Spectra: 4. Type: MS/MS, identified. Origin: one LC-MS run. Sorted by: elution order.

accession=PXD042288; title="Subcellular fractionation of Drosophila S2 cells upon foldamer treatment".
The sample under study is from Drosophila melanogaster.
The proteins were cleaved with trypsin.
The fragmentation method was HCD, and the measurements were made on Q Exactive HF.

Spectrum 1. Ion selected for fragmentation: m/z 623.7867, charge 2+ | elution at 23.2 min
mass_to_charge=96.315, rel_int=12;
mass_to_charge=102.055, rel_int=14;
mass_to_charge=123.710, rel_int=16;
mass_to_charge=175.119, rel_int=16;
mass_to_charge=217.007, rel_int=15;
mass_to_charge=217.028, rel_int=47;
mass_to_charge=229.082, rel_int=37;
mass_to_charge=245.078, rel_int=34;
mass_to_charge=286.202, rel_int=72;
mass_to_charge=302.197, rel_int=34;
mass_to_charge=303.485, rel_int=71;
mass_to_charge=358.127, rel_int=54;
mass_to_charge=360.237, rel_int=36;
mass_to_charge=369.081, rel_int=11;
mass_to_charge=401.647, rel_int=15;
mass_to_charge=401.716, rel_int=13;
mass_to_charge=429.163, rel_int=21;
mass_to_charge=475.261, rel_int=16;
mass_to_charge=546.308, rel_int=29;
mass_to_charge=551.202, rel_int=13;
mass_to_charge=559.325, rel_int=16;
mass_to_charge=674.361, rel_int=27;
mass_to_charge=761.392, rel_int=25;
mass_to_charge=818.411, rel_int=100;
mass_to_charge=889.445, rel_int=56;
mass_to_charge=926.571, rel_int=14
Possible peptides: {"(ac)-ADEAGSQADGKR": "99%"}
Stretches of unproven order: A1-D2, G10-K11
Fragment assignments:
mass_to_charge=96.315, rel_int=12, ann=?;
mass_to_charge=102.055, rel_int=14, ann=E immonium;
mass_to_charge=123.710, rel_int=16, ann=?;
mass_to_charge=175.119, rel_int=16, ann=y1;
mass_to_charge=217.007, rel_int=15, ann=?;
mass_to_charge=217.028, rel_int=47, ann=?;
mass_to_charge=229.082, rel_int=37, ann=b2;
mass_to_charge=245.078, rel_int=34, ann=internal-DE;
mass_to_charge=286.202, rel_int=72, ann=?;
mass_to_charge=302.197, rel_int=34, ann=?;
mass_to_charge=303.485, rel_int=71, ann=?;
mass_to_charge=358.127, rel_int=54, ann=b3;
mass_to_charge=360.237, rel_int=36, ann=y3;
mass_to_charge=369.081, rel_int=11, ann=?;
mass_to_charge=401.647, rel_int=15, ann=?;
mass_to_charge=401.716, rel_int=13, ann=?;
mass_to_charge=429.163, rel_int=21, ann=b4;
mass_to_charge=475.261, rel_int=16, ann=y4;
mass_to_charge=546.308, rel_int=29, ann=y5;
mass_to_charge=551.202, rel_int=13, ann=?;
mass_to_charge=559.325, rel_int=16, ann=?;
mass_to_charge=674.361, rel_int=27, ann=y6;
mass_to_charge=761.392, rel_int=25, ann=y7;
mass_to_charge=818.411, rel_int=100, ann=y8;
mass_to_charge=889.445, rel_int=56, ann=y9;
mass_to_charge=926.571, rel_int=14, ann=?

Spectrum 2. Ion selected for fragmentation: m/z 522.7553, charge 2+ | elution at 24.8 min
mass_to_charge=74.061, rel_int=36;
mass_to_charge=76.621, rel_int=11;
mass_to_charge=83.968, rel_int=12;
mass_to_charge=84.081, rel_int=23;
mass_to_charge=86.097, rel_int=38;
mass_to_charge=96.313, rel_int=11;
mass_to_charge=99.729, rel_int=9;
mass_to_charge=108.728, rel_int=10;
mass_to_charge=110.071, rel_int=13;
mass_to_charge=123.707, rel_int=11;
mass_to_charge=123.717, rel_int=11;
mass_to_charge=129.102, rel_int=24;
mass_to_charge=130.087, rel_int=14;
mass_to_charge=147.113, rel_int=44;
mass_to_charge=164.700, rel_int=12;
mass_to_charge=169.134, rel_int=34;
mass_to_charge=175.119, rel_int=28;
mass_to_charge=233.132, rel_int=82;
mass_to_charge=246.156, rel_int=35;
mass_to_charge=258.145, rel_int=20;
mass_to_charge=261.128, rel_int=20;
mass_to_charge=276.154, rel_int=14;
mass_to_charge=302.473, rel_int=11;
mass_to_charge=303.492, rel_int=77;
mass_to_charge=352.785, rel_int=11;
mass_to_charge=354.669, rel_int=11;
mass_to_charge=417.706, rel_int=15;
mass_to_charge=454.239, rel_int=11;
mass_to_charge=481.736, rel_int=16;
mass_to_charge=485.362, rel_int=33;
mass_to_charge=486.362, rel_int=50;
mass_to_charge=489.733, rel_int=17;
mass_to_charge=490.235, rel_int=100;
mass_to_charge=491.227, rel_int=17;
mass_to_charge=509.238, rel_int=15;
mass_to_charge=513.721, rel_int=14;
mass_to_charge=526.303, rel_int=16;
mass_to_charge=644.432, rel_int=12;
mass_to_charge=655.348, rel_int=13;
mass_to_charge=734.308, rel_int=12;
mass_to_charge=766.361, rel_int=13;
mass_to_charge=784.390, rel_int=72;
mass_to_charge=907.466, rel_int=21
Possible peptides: {"M(ox)IEEHIEK": "99%"}
Stretches of unproven order: M1-I2, H5-I6
Fragment assignments:
mass_to_charge=74.061, rel_int=36, ann=?;
mass_to_charge=76.621, rel_int=11, ann=?;
mass_to_charge=83.968, rel_int=12, ann=?;
mass_to_charge=84.081, rel_int=23, ann=K-NH3 immonium;
mass_to_charge=86.097, rel_int=38, ann=L/I immonium;
mass_to_charge=96.313, rel_int=11, ann=?;
mass_to_charge=99.729, rel_int=9, ann=?;
mass_to_charge=108.728, rel_int=10, ann=?;
mass_to_charge=110.071, rel_int=13, ann=H immonium;
mass_to_charge=123.707, rel_int=11, ann=?;
mass_to_charge=123.717, rel_int=11, ann=?;
mass_to_charge=129.102, rel_int=24, ann=y1-H2O;
mass_to_charge=130.087, rel_int=14, ann=y1-NH3;
mass_to_charge=147.113, rel_int=44, ann=y1;
mass_to_charge=164.700, rel_int=12, ann=?;
mass_to_charge=169.134, rel_int=34, ann=?;
mass_to_charge=175.119, rel_int=28, ann=?;
mass_to_charge=233.132, rel_int=82, ann=a2;
mass_to_charge=246.156, rel_int=35, ann=?;
mass_to_charge=258.145, rel_int=20, ann=y2-H2O;
mass_to_charge=261.128, rel_int=20, ann=b2;
mass_to_charge=276.154, rel_int=14, ann=y2;
mass_to_charge=302.473, rel_int=11, ann=?;
mass_to_charge=303.492, rel_int=77, ann=?;
mass_to_charge=352.785, rel_int=11, ann=?;
mass_to_charge=354.669, rel_int=11, ann=?;
mass_to_charge=417.706, rel_int=15, ann=?;
mass_to_charge=454.239, rel_int=11, ann=?;
mass_to_charge=481.736, rel_int=16, ann=?;
mass_to_charge=485.362, rel_int=33, ann=?;
mass_to_charge=486.362, rel_int=50, ann=?;
mass_to_charge=489.733, rel_int=17, ann=?;
mass_to_charge=490.235, rel_int=100, ann=?;
mass_to_charge=491.227, rel_int=17, ann=?;
mass_to_charge=509.238, rel_int=15, ann=internal-IEEH;
mass_to_charge=513.721, rel_int=14, ann=?;
mass_to_charge=526.303, rel_int=16, ann=y4;
mass_to_charge=644.432, rel_int=12, ann=?;
mass_to_charge=655.348, rel_int=13, ann=y5;
mass_to_charge=734.308, rel_int=12, ann=?;
mass_to_charge=766.361, rel_int=13, ann=y6-H2O;
mass_to_charge=784.390, rel_int=72, ann=y6;
mass_to_charge=907.466, rel_int=21, ann=?

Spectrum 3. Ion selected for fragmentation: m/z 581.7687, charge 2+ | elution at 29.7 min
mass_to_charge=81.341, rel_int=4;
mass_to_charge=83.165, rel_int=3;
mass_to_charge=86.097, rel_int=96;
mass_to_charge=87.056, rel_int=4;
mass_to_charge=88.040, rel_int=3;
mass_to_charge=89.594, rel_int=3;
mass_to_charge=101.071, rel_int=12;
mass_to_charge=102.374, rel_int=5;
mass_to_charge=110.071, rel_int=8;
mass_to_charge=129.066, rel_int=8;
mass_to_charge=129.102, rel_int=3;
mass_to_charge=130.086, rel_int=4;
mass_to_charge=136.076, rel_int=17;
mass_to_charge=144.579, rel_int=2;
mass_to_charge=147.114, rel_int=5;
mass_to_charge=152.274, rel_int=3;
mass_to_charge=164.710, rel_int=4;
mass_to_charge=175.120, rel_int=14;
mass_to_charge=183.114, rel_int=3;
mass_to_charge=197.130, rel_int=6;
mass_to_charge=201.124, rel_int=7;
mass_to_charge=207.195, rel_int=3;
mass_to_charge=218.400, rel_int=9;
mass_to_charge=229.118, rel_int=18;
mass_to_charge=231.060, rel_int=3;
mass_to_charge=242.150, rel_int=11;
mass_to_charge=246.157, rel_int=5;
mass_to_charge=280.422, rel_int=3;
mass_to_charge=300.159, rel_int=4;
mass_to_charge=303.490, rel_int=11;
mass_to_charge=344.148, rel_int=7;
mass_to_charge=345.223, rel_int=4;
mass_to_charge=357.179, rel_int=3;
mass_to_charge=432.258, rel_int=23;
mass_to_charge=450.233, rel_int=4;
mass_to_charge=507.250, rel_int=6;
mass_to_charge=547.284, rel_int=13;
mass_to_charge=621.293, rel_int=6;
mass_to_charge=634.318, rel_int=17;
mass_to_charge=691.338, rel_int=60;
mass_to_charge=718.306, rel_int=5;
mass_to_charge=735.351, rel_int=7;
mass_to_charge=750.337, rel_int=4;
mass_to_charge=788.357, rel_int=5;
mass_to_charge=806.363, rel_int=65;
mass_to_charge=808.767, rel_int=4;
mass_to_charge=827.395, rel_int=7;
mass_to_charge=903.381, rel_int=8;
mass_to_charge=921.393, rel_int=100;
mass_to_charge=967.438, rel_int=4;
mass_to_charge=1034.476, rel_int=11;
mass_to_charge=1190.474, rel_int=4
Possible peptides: {"GALDDGSDSVAR": "99%"}
Stretches of unproven order: G1-A2
Fragment assignments:
mass_to_charge=81.341, rel_int=4, ann=?;
mass_to_charge=83.165, rel_int=3, ann=?;
mass_to_charge=86.097, rel_int=96, ann=L/I immonium;
mass_to_charge=87.056, rel_int=4, ann=?;
mass_to_charge=88.040, rel_int=3, ann=D immonium;
mass_to_charge=89.594, rel_int=3, ann=?;
mass_to_charge=101.071, rel_int=12, ann=a2;
mass_to_charge=102.374, rel_int=5, ann=?;
mass_to_charge=110.071, rel_int=8, ann=?;
mass_to_charge=129.066, rel_int=8, ann=b2;
mass_to_charge=129.102, rel_int=3, ann=?;
mass_to_charge=130.086, rel_int=4, ann=?;
mass_to_charge=136.076, rel_int=17, ann=?;
mass_to_charge=144.579, rel_int=2, ann=?;
mass_to_charge=147.114, rel_int=5, ann=?;
mass_to_charge=152.274, rel_int=3, ann=?;
mass_to_charge=164.710, rel_int=4, ann=?;
mass_to_charge=175.120, rel_int=14, ann=y1;
mass_to_charge=183.114, rel_int=3, ann=?;
mass_to_charge=197.130, rel_int=6, ann=?;
mass_to_charge=201.124, rel_int=7, ann=internal-LD-CO;
mass_to_charge=207.195, rel_int=3, ann=?;
mass_to_charge=218.400, rel_int=9, ann=?;
mass_to_charge=229.118, rel_int=18, ann=internal-LD;
mass_to_charge=231.060, rel_int=3, ann=internal-DD;
mass_to_charge=242.150, rel_int=11, ann=b3;
mass_to_charge=246.157, rel_int=5, ann=y2;
mass_to_charge=280.422, rel_int=3, ann=?;
mass_to_charge=300.159, rel_int=4, ann=internal-ALD;
mass_to_charge=303.490, rel_int=11, ann=?;
mass_to_charge=344.148, rel_int=7, ann=internal-LDD;
mass_to_charge=345.223, rel_int=4, ann=y3;
mass_to_charge=357.179, rel_int=3, ann=b4;
mass_to_charge=432.258, rel_int=23, ann=y4;
mass_to_charge=450.233, rel_int=4, ann=?;
mass_to_charge=507.250, rel_int=6, ann=?;
mass_to_charge=547.284, rel_int=13, ann=y5;
mass_to_charge=621.293, rel_int=6, ann=?;
mass_to_charge=634.318, rel_int=17, ann=y6;
mass_to_charge=691.338, rel_int=60, ann=y7;
mass_to_charge=718.306, rel_int=5, ann=?;
mass_to_charge=735.351, rel_int=7, ann=?;
mass_to_charge=750.337, rel_int=4, ann=?;
mass_to_charge=788.357, rel_int=5, ann=y8-H2O;
mass_to_charge=806.363, rel_int=65, ann=y8;
mass_to_charge=808.767, rel_int=4, ann=?;
mass_to_charge=827.395, rel_int=7, ann=?;
mass_to_charge=903.381, rel_int=8, ann=y9-H2O;
mass_to_charge=921.393, rel_int=100, ann=y9;
mass_to_charge=967.438, rel_int=4, ann=?;
mass_to_charge=1034.476, rel_int=11, ann=y10;
mass_to_charge=1190.474, rel_int=4, ann=?

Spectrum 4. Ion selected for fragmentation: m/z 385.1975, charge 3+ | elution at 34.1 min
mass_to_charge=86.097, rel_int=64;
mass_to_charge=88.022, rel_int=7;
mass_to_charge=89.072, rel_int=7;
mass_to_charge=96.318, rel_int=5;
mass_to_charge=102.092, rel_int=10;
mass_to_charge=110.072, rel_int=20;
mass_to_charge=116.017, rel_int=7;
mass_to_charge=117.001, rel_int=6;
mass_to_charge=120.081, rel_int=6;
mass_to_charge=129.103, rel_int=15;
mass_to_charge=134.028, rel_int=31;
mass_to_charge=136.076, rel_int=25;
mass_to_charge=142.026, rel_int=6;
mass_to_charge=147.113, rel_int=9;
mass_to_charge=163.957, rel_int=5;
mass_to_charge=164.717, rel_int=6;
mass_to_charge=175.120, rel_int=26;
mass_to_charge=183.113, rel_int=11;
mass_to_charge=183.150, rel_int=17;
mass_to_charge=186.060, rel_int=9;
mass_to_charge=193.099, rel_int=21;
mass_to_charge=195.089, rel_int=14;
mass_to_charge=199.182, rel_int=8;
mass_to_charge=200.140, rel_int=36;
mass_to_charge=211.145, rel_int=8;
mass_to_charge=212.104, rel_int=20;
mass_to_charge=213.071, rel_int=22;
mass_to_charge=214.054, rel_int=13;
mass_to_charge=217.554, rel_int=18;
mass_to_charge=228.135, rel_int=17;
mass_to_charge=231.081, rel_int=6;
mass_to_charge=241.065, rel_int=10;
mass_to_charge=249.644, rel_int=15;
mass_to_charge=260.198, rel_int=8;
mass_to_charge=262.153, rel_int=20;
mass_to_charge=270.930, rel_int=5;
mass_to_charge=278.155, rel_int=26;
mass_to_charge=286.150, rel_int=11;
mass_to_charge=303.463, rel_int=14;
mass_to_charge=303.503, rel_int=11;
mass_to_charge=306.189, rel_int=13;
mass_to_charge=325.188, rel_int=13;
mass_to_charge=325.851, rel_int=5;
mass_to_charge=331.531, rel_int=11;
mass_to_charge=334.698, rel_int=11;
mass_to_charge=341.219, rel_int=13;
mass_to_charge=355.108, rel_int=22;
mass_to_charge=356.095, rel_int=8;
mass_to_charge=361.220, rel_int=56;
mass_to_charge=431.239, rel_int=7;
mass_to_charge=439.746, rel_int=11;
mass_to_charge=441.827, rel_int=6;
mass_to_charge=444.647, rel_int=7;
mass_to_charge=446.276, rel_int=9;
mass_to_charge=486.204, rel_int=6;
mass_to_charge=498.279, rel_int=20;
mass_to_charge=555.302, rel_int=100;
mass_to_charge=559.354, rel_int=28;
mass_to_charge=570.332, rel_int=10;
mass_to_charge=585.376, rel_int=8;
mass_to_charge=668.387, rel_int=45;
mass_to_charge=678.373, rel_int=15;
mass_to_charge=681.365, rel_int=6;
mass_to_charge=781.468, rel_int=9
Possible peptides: {"C[+58.0055]PNLIGHVSR": "90%"}
Fragment assignments:
mass_to_charge=86.097, rel_int=64, ann=L/I immonium;
mass_to_charge=88.022, rel_int=7, ann=?;
mass_to_charge=89.072, rel_int=7, ann=?;
mass_to_charge=96.318, rel_int=5, ann=?;
mass_to_charge=102.092, rel_int=10, ann=?;
mass_to_charge=110.072, rel_int=20, ann=H immonium;
mass_to_charge=116.017, rel_int=7, ann=?;
mass_to_charge=117.001, rel_int=6, ann=?;
mass_to_charge=120.081, rel_int=6, ann=?;
mass_to_charge=129.103, rel_int=15, ann=?;
mass_to_charge=134.028, rel_int=31, ann=a1;
mass_to_charge=136.076, rel_int=25, ann=?;
mass_to_charge=142.026, rel_int=6, ann=?;
mass_to_charge=147.113, rel_int=9, ann=?;
mass_to_charge=163.957, rel_int=5, ann=?;
mass_to_charge=164.717, rel_int=6, ann=?;
mass_to_charge=175.120, rel_int=26, ann=y1;
mass_to_charge=183.113, rel_int=11, ann=?;
mass_to_charge=183.150, rel_int=17, ann=?;
mass_to_charge=186.060, rel_int=9, ann=?;
mass_to_charge=193.099, rel_int=21, ann=?;
mass_to_charge=195.089, rel_int=14, ann=internal-GH;
mass_to_charge=199.182, rel_int=8, ann=?;
mass_to_charge=200.140, rel_int=36, ann=internal-NL-CO;
mass_to_charge=211.145, rel_int=8, ann=?;
mass_to_charge=212.104, rel_int=20, ann=internal-PN;
mass_to_charge=213.071, rel_int=22, ann=?;
mass_to_charge=214.054, rel_int=13, ann=?;
mass_to_charge=217.554, rel_int=18, ann=?;
mass_to_charge=228.135, rel_int=17, ann=internal-NL;
mass_to_charge=231.081, rel_int=6, ann=a2;
mass_to_charge=241.065, rel_int=10, ann=b2-H2O;
mass_to_charge=249.644, rel_int=15, ann=y4++;
mass_to_charge=260.198, rel_int=8, ann=?;
mass_to_charge=262.153, rel_int=20, ann=y2;
mass_to_charge=270.930, rel_int=5, ann=?;
mass_to_charge=278.155, rel_int=26, ann=y5++;
mass_to_charge=286.150, rel_int=11, ann=?;
mass_to_charge=303.463, rel_int=14, ann=?;
mass_to_charge=303.503, rel_int=11, ann=?;
mass_to_charge=306.189, rel_int=13, ann=?;
mass_to_charge=325.188, rel_int=13, ann=internal-PNL;
mass_to_charge=325.851, rel_int=5, ann=?;
mass_to_charge=331.531, rel_int=11, ann=?;
mass_to_charge=334.698, rel_int=11, ann=y6++;
mass_to_charge=341.219, rel_int=13, ann=internal-NLI;
mass_to_charge=355.108, rel_int=22, ann=b3-H2O;
mass_to_charge=356.095, rel_int=8, ann=b3-NH3;
mass_to_charge=361.220, rel_int=56, ann=y3;
mass_to_charge=431.239, rel_int=7, ann=?;
mass_to_charge=439.746, rel_int=11, ann=y8-NH3++;
mass_to_charge=441.827, rel_int=6, ann=?;
mass_to_charge=444.647, rel_int=7, ann=?;
mass_to_charge=446.276, rel_int=9, ann=?;
mass_to_charge=486.204, rel_int=6, ann=b4;
mass_to_charge=498.279, rel_int=20, ann=y4;
mass_to_charge=555.302, rel_int=100, ann=y5;
mass_to_charge=559.354, rel_int=28, ann=?;
mass_to_charge=570.332, rel_int=10, ann=?;
mass_to_charge=585.376, rel_int=8, ann=?;
mass_to_charge=668.387, rel_int=45, ann=y6;
mass_to_charge=678.373, rel_int=15, ann=?;
mass_to_charge=681.365, rel_int=6, ann=?;
mass_to_charge=781.468, rel_int=9, ann=y7